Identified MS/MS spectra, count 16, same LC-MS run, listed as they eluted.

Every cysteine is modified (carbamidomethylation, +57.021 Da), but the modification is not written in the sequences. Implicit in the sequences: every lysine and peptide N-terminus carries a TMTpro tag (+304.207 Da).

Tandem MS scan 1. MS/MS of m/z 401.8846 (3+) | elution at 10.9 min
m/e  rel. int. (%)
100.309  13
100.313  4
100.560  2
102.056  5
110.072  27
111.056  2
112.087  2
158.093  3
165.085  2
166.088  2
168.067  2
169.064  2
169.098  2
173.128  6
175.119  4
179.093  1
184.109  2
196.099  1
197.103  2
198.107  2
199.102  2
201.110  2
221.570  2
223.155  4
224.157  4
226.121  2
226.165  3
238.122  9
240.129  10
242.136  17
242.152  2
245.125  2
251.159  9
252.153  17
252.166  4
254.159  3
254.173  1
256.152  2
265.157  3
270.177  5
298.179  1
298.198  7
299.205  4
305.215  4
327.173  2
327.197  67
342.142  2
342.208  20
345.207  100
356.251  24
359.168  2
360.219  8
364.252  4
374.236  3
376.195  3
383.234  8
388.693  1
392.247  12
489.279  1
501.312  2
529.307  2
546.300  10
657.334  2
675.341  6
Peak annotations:
- y1 +R, 175.119
- y3 +NS, 376.195
- y4 +I, 489.279
- y5 +G, 546.300
- y6 +E, 675.341
- b1 +S, 392.247
- b2 +H, 529.307
- b2 2+, 265.157
- y1-NH3, 158.093
- y2-NH3, 245.125
- y3-NH3, 359.168
- y6-H2O, 657.334
- b2-H2O 2+, 256.152
- a1, 364.252
- a2, 501.312
- imm(E), 102.056
- imm(H), 110.072
- imm(R-NH3), 112.087
- intact tag, 305.215
Proposed peptide: SHEGINSR (0.99)
Modifications: only the fixed ones | Molecular formula: C43[13C]7H83N15[15N]2O17 | Share of listed intensity explained: 20% | Order taken from the database: N6-S7

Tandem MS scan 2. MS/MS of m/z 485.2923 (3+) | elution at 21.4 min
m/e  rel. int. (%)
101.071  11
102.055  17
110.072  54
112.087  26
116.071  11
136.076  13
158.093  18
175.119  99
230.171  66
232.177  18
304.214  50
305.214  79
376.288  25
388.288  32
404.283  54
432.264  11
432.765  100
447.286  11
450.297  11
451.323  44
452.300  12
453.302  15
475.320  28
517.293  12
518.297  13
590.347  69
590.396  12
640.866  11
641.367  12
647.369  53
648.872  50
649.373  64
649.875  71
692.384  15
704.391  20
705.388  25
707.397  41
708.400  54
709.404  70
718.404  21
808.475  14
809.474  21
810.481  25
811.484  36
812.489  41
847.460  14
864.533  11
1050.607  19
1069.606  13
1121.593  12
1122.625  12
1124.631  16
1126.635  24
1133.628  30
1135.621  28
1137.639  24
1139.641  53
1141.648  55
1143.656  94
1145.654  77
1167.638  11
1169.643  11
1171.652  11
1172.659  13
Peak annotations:
- y1 +R, 175.119
- y2 2+ +K, 304.214
- y5 2+ +GAE, 432.765
- b1 +V, 404.283
- b2 +A, 475.320
- b3 +D, 590.347
- b4 +G, 647.369
- b5 +A, 718.404
- y1-NH3, 158.093
- y2-NH3, 590.396
- a1, 376.288
- imm(E), 102.055
- imm(R-NH3), 112.087
- intact tag, 305.214
Proposed peptide: VADGAEKR (0.99)
Modifications: only the fixed ones | Molecular formula: C50[13C]14H110N14[15N]4O19 | Share of listed intensity explained: 31% | Order taken from the database: none

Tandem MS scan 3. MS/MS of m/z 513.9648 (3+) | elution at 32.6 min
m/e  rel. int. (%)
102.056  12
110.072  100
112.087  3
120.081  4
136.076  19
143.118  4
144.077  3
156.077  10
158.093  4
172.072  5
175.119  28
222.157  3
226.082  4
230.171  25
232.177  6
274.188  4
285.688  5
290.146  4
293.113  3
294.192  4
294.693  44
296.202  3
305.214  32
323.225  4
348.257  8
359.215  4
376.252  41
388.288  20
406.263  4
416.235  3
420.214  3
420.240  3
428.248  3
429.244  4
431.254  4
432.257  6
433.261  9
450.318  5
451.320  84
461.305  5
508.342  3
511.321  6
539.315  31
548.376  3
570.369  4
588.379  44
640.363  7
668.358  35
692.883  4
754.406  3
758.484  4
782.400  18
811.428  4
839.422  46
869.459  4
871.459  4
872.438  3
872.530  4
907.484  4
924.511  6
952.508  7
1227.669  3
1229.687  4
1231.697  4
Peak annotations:
- y1 +K, 451.320
- y2 +H, 588.379
- y2 2+, 294.693
- y4 +GI, 758.484
- y5 +N, 872.530
- b1 +A, 376.252
- b2 +Y, 539.315
- b3 +E, 668.358
- b4 +N, 782.400
- b5 +G, 839.422
- b6 +I, 952.508
- y2-H2O, 570.369
- a1, 348.257
- a2, 511.321
- a3, 640.363
- a4, 754.406
- a5, 811.428
- a6, 924.511
- int. NG-CO, 144.077
- int. NG, 172.072
- int. YE, 293.113
- imm(E), 102.056
- imm(H), 110.072
- imm(Y), 136.076
- intact tag, 305.214
Proposed peptide: AYENGIHK (0.99)
Modifications: only the fixed ones | Molecular formula: C57[13C]14H112N14[15N]4O19 | Share of listed intensity explained: 72% | Order taken from the database: none

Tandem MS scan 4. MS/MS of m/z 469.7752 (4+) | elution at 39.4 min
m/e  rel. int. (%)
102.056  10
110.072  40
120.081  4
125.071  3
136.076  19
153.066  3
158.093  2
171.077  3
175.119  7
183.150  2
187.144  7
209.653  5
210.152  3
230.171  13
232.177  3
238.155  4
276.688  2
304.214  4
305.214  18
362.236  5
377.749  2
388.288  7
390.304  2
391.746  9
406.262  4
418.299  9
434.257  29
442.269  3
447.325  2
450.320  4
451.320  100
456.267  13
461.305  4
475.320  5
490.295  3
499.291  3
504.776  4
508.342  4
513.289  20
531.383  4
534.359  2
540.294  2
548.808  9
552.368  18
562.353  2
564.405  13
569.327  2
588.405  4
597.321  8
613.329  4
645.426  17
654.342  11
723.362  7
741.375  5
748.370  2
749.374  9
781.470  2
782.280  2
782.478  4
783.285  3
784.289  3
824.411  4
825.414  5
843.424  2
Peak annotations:
- y1 +K, 451.320
- y2 +T, 552.368
- y2 2+, 276.688
- b1 +L, 418.299
- b2 +I, 531.383
- b3 +N, 645.426
- b4 +H, 782.478
- b4 2+, 391.746
- b5 2+ +E, 456.267
- b6 2+ +N, 513.289
- b7 2+ +A, 548.808
- b8 2+ +E, 613.329
- y2-H2O, 534.359
- b6-NH3 2+, 504.776
- b7-NH3 2+, 540.294
- a1, 390.304
- imm(E), 102.056
- imm(H), 110.072
- intact tag, 305.214
Proposed peptide: LINHENAEVTK (0.99)
Modifications: only the fixed ones | Molecular formula: C70[13C]14H140N18[15N]4O25 | Share of listed intensity explained: 54% | Order taken from the database: none

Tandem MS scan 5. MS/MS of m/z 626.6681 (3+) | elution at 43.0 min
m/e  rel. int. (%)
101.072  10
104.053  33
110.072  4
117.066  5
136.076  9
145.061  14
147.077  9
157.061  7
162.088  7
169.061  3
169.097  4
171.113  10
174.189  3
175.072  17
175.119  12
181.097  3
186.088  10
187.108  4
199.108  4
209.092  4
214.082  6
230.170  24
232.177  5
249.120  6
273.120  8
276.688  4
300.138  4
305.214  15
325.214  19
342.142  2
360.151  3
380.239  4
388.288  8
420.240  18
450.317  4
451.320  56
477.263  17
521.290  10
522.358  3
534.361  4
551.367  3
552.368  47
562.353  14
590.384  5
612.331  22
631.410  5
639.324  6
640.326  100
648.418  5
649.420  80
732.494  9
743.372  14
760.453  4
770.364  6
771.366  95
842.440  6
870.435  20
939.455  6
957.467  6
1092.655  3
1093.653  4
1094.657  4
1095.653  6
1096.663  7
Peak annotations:
- y1 +K, 451.320
- y2 +T, 552.368
- y2 2+, 276.688
- y3 +P, 649.420
- y3 2+, 325.214
- b1 +D, 420.240
- b2 +G, 477.263
- b3 +Y, 640.326
- b4 +M, 771.366
- b5 +V, 870.435
- b6 +S, 957.467
- y2-H2O, 534.361
- y3-H2O, 631.410
- y4-NH3, 760.453
- y4-H2O 2+, 380.239
- b6-H2O, 939.455
- a3, 612.331
- a4, 743.372
- a5, 842.440
- int. SG-CO, 117.066
- int. SG, 145.061
- int. SS-CO, 147.077
- int. SS-H2O, 157.061
- int. VS-H2O, 169.097
- int. PT-CO, 171.113
- int. SS, 175.072
- int. PT-H2O, 181.097
- int. GQ, 186.088
- int. VS, 187.108
- int. PT, 199.108
- int. SGQ, 273.120
- int. SSGQ, 360.151
- imm(Q), 101.072
- imm(M), 104.053
- imm(Y), 136.076
- intact tag, 305.214
Proposed peptide: DGYMVSSGQPTK (0.99)
Modifications: only the fixed ones | Molecular formula: C69[13C]14H134N16[15N]4O26S | Share of listed intensity explained: 79% | Order taken from the database: S7-Q9

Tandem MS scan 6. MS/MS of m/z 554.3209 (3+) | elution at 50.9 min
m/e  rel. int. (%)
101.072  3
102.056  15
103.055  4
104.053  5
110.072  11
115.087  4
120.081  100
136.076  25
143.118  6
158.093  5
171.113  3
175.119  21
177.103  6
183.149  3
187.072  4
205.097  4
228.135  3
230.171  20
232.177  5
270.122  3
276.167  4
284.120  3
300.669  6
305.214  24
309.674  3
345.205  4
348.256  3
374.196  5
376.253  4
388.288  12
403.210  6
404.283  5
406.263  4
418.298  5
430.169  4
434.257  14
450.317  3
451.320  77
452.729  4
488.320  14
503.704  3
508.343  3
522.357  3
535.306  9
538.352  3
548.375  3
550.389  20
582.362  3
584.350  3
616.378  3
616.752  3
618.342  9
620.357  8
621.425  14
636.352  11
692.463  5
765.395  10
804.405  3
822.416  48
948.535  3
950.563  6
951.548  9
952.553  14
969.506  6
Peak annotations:
- y1 +K, 451.320
- y2 +V, 550.389
- y3 +A, 621.425
- y4 +A, 692.463
- b1 +E, 434.257
- b2 +T, 535.306
- b3 +T, 636.352
- b4 +E, 765.395
- b5 +G, 822.416
- b3-H2O, 618.342
- b5-H2O, 804.405
- a1, 406.263
- int. AV-CO, 143.118
- int. AV, 171.113
- int. GF-CO, 177.103
- int. EG, 187.072
- int. GF, 205.097
- imm(E), 102.056
- imm(F), 120.081
- intact tag, 305.214
Proposed peptide: ETTEGFAAVK (0.99)
Modifications: only the fixed ones | Molecular formula: C62[13C]14H123N13[15N]4O23 | Share of listed intensity explained: 59% | Order taken from the database: none

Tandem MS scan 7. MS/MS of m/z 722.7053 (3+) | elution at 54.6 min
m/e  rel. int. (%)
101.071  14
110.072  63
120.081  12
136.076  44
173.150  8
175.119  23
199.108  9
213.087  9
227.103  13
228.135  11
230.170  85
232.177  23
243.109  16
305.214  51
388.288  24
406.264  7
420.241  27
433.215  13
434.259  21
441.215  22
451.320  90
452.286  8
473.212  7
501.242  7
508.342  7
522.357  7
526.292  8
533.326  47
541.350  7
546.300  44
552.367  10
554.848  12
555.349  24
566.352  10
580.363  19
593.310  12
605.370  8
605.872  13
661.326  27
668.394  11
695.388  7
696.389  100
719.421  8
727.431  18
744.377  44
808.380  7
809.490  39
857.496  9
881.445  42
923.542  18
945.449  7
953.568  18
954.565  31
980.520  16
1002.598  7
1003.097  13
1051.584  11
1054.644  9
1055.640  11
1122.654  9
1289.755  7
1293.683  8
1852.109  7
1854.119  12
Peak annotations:
- y1 +R, 175.119
- y4 +SGN, 433.215
- y5 +I, 546.300
- y6 +D, 661.326
- y8 2+ +HM(+15.99), 473.212
- b1 +D, 420.241
- b2 +L, 533.326
- b3 +Y, 696.389
- b6 +INQ, 1051.584
- y8-CH4SO 2+, 441.215
- y14-H2O 2+, 808.380
- a3, 668.394
- imm(Q), 101.071
- imm(H), 110.072
- imm(Y), 136.076
- intact tag, 305.214
Proposed peptide: DLYINQAVHM(+15.99)DISGNR (0.99)
Modifications: oxidation on M10 | Molecular formula: C86[13C]7H149N25[15N]2O30S | Share of listed intensity explained: 38% | Order taken from the database: I4-Q6, A7-V8, H9-M10, S13-N15

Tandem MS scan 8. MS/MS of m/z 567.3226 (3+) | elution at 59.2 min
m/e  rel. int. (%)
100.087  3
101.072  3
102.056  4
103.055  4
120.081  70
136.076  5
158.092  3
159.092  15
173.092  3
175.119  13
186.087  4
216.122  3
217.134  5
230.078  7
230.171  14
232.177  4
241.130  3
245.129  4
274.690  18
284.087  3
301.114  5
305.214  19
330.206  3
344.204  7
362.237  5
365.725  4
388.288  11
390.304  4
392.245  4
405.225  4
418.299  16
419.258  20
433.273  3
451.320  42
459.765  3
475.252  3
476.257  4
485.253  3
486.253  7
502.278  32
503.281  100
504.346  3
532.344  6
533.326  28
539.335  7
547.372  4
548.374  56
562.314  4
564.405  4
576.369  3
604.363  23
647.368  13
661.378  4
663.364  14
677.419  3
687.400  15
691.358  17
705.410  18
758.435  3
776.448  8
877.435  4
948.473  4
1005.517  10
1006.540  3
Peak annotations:
- y1 +K, 451.320
- y2 +P, 548.374
- y2 2+, 274.690
- b1 +L, 418.299
- b2 +D, 533.326
- b3 +A, 604.363
- b4 +T, 705.410
- b5 +A, 776.448
- b7 +ND, 1005.517
- b4-H2O, 687.400
- b5-H2O, 758.435
- a1, 390.304
- a3, 576.369
- a4, 677.419
- int. AN-CO, 158.092
- int. AT, 173.092
- int. AN, 186.087
- int. FP-CO, 217.134
- int. ND, 230.078
- int. FP, 245.129
- int. AND, 301.114
- imm(F), 120.081
- intact tag, 305.214
Proposed peptide: LDATANDFPK (0.99)
Modifications: only the fixed ones | Molecular formula: C64[13C]14H124N14[15N]4O23 | Share of listed intensity explained: 50% | Order taken from the database: N6-D7

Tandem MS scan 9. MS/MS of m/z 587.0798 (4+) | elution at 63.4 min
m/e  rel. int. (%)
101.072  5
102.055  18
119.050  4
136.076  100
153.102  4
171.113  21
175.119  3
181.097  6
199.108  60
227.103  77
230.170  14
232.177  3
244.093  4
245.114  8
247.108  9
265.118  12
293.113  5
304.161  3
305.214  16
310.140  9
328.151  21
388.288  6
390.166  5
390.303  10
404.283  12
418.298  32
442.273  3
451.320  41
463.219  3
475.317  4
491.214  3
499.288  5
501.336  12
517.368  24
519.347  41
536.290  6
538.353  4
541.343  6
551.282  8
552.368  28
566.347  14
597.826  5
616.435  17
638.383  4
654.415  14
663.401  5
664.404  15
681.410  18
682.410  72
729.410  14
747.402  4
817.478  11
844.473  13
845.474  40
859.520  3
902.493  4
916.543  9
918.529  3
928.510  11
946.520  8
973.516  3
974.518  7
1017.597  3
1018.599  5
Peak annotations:
- y1 +K, 451.320
- y2 +S, 538.353
- b1 +H, 442.273
- b2 +V, 541.343
- b8 2+, 597.826
- imm(Q), 101.072
- imm(E), 102.055
- intact tag, 305.214
Proposed peptide: HVPEIEQGLSDVAQSK (0.90)
Modifications: only the fixed ones | Molecular formula: C90[13C]14H171N23[15N]4O33 | Share of listed intensity explained: 10% | Order taken from the database: P3-G8, L9-Q14

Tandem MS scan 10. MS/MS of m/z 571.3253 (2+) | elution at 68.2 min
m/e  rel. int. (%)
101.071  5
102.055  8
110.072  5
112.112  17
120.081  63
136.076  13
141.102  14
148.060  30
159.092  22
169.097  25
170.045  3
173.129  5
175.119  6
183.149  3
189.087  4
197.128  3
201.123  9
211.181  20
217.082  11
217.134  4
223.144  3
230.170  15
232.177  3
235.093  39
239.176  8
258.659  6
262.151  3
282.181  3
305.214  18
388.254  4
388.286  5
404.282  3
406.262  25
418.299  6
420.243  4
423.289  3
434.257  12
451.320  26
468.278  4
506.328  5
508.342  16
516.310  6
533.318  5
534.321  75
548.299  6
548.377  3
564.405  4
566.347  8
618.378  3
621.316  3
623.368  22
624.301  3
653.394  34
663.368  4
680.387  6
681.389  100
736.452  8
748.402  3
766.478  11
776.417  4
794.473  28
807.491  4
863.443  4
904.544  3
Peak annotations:
- y1 +E, 148.060
- y2 +S, 235.093
- b1 +T, 406.262
- b2 +Q, 534.321
- b3 +F, 681.389
- b4 +I, 794.473
- y2-H2O, 217.082
- b2-H2O, 516.310
- a2, 506.328
- a3, 653.394
- a4, 766.478
- int. IS-CO, 173.129
- int. IS, 201.123
- imm(Q), 101.071
- imm(E), 102.055
- imm(F), 120.081
- intact tag, 305.214
Proposed peptide: TQFIISE (0.95)
Modifications: only the fixed ones | Molecular formula: C46[13C]7H85N9[15N]2O16 | Share of listed intensity explained: 57% | Order taken from the database: none

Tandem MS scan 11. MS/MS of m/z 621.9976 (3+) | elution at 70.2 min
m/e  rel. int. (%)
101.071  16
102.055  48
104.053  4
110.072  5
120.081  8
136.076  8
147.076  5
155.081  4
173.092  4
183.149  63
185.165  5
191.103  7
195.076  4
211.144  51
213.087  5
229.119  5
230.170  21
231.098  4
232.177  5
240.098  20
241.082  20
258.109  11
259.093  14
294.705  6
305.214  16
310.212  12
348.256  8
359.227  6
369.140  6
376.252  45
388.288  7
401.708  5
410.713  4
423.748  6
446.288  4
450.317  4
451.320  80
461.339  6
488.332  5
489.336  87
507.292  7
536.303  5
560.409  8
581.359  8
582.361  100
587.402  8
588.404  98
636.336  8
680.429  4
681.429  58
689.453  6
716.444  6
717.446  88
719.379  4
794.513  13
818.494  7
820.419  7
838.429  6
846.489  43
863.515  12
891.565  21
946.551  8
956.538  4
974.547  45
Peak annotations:
- y2 +TA, 191.103
- b1 +A, 376.252
- b2 +M, 507.292
- b3 +E, 636.336
- b5 +TT, 838.429
- y2-H2O, 173.092
- b4-H2O, 719.379
- b5-H2O, 820.419
- a1, 348.256
- imm(E), 102.055
- imm(M), 104.053
- intact tag, 305.214
Proposed peptide: AMETTVANNVGPLATA (0.90)
Modifications: only the fixed ones | Molecular formula: C73[13C]7H135N19[15N]2O27S | Share of listed intensity explained: 13% | Order taken from the database: V6-A14, T15-A16

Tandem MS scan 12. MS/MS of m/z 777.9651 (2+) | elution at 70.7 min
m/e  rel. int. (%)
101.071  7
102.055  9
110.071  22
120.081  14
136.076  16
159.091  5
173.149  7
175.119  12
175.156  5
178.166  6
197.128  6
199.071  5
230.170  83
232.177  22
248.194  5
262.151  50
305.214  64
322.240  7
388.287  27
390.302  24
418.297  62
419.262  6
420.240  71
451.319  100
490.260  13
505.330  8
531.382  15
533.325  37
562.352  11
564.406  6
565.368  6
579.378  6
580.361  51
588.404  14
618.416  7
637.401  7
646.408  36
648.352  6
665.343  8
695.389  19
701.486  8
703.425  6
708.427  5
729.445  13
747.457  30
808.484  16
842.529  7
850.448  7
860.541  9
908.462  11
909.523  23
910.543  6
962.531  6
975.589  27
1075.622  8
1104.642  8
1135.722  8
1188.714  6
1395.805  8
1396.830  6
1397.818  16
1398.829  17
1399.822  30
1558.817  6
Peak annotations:
- y1 +K, 451.319
- y2 +E, 580.361
- y3 +D, 695.389
- y5 +TL, 909.523
- b1 +D, 420.240
- b2 +L, 533.325
- b3 +L, 646.408
- b4 +T, 747.457
- b5 +L, 860.541
- y2-H2O, 562.352
- b4-H2O, 729.445
- b5-H2O, 842.529
- a2, 505.330
- a3, 618.416
- imm(E), 102.055
- intact tag, 305.214
Proposed peptide: DLLTLDEK (0.99)
Modifications: only the fixed ones | Molecular formula: C57[13C]14H121N11[15N]4O22 | Share of listed intensity explained: 42% | Order taken from the database: none

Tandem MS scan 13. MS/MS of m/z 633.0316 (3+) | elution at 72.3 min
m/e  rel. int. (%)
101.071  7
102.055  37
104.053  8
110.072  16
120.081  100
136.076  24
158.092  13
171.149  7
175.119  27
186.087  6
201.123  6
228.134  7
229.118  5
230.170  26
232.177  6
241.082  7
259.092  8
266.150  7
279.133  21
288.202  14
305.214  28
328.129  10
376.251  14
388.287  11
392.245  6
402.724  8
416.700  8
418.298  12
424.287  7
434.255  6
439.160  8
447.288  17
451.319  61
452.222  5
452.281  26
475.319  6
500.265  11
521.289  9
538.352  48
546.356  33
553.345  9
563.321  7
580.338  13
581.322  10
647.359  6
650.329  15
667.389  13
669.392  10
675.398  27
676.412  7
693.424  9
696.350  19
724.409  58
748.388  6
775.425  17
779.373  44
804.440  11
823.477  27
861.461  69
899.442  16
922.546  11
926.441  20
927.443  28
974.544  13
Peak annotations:
- y1 +K, 451.319
- b2 +QL, 546.356
- b3 +E, 675.398
- b4 +E, 804.440
- y10-NH3 2+, 724.409
- imm(Q), 101.071
- imm(E), 102.055
- intact tag, 305.214
Proposed peptide: QLEESIEEIAK (0.90)
Modifications: only the fixed ones | Molecular formula: C71[13C]14H143N15[15N]4O28 | Share of listed intensity explained: 23% | Order taken from the database: Q1-L2, S5-A10
Apparently also in the isolation window: SEEEFINAMSK/3 at m/z 631.67, with b2 521.289, y2 538.352, b3 650.329, y3 669.392, b4 779.373, b5 926.441

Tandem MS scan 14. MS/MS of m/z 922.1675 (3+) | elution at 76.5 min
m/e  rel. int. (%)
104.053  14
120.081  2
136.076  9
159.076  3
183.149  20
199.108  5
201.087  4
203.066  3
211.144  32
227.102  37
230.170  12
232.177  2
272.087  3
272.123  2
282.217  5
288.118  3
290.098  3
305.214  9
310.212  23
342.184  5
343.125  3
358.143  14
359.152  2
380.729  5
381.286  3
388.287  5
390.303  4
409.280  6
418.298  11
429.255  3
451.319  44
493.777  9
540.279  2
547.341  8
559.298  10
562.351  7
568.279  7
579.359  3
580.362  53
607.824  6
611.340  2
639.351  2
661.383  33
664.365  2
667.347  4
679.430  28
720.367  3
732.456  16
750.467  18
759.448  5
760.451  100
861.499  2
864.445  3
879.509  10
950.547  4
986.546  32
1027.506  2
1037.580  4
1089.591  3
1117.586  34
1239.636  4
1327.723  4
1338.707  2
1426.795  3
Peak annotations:
- y1 +K, 451.319
- y2 +E, 580.362
- y3 +V, 679.430
- y4 +A, 750.467
- y5 +E, 879.509
- y6 +A, 950.547
- y7 +S, 1037.580
- y9 +SD, 1239.636
- y10 +V, 1338.707
- b1 +I, 418.298
- b2 +E, 547.341
- b3 +N, 661.383
- b4 +V, 760.451
- b6 +PE, 986.546
- b7 +M, 1117.586
- b9 +PL, 1327.723
- b10 +V, 1426.795
- y2-H2O, 562.351
- y4-H2O, 732.456
- y5-H2O, 861.499
- a1, 390.303
- a7, 1089.591
- int. SA, 159.076
- int. PL-CO, 183.149
- int. PE-CO, 199.108
- int. AE, 201.087
- int. SD, 203.066
- int. PL, 211.144
- int. PE, 227.102
- int. SDS-H2O, 272.087
- int. AEA, 272.123
- int. SAE, 288.118
- int. SDS, 290.098
- int. PLV, 310.212
- int. MPL, 342.184
- int. PEM, 358.143
- int. PLVV, 409.280
- int. PEMPL, 568.279
- int. PLVVSD, 611.340
- int. PEMPLV, 667.347
- imm(M), 104.053
- intact tag, 305.214
Proposed peptide: IENVPEMPLVVSDSAEAVEK (0.99)
Modifications: only the fixed ones | Molecular formula: C109[13C]14H204N24[15N]4O40S | Share of listed intensity explained: 86% | Order taken from the database: P5-E6, P8-L9, S12-D13

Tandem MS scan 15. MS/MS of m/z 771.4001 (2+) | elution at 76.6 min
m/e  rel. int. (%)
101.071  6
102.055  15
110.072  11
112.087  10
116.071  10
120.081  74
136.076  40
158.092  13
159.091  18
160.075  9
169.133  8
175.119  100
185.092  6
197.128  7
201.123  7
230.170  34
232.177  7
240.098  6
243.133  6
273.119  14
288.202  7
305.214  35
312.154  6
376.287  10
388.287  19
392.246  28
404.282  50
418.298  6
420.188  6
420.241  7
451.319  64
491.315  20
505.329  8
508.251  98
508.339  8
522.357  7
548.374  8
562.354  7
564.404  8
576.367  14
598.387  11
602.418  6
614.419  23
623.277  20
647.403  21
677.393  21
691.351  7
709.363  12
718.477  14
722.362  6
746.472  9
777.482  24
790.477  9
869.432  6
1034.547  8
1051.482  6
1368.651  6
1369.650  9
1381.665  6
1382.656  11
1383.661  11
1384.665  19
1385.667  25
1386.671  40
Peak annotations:
- y1 +R, 175.119
- y4 +AFD, 508.251
- y5 +D, 623.277
- y8 +WLE, 1051.482
- b1 +S, 392.246
- b2 +V, 491.315
- b3 +W, 677.393
- b4 +L, 790.477
- b6 +ED, 1034.547
- y1-NH3, 158.092
- y2-NH3, 273.119
- y3-NH3, 420.188
- imm(E), 102.055
- imm(R-NH3), 112.087
- imm(F), 120.081
- imm(W), 159.091
- intact tag, 305.214
Proposed peptide: SVWLEDAFDR (0.99)
Modifications: only the fixed ones | Molecular formula: C64[13C]7H105N15[15N]2O21 | Share of listed intensity explained: 43% | Order taken from the database: A7-D9

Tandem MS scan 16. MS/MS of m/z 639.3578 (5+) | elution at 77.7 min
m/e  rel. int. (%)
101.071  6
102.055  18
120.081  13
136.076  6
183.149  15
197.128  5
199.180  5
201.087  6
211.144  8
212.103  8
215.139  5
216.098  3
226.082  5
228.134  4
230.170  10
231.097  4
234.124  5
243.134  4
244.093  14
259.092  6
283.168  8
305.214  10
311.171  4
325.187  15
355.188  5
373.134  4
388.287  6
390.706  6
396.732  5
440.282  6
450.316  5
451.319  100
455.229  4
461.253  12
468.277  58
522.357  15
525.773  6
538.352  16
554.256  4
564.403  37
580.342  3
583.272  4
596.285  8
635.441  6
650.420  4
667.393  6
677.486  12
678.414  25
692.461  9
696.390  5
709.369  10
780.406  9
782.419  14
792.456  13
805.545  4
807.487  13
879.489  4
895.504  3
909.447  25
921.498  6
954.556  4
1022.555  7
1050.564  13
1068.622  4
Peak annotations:
- y1 +K, 451.319
- y2 +I, 564.403
- y3 +L, 677.486
- y4 +Q, 805.545
- b1 +Y, 468.277
- b3 +PL, 678.414
- b4 +N, 792.456
- b5 +E, 921.498
- a1, 440.282
- a3, 650.420
- int. PNV, 311.171
- int. PLN, 325.187
- int. NEE, 373.134
- int. PNVNE, 554.256
- int. PLNEE, 583.272
- imm(Q), 101.071
- imm(E), 102.055
- imm(Y), 136.076
- intact tag, 305.214
Proposed peptide: YPLNEELLTEAPNVNESAVQLIK (0.90)
Modifications: only the fixed ones | Molecular formula: C131[13C]14H236N30[15N]4O45 | Share of listed intensity explained: 49% | Order taken from the database: P2-L3, E6-V19

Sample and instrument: Species sampled: Arabidopsis thaliana. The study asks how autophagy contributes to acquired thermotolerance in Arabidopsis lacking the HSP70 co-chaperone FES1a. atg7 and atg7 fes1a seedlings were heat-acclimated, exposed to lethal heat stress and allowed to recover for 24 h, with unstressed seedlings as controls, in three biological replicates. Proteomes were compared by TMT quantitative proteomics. The sample: material: seedlings; medium: MS solid medium. The protease here was trypsin. The instrument was Q Exactive HF, and the fragmentation method was HCD.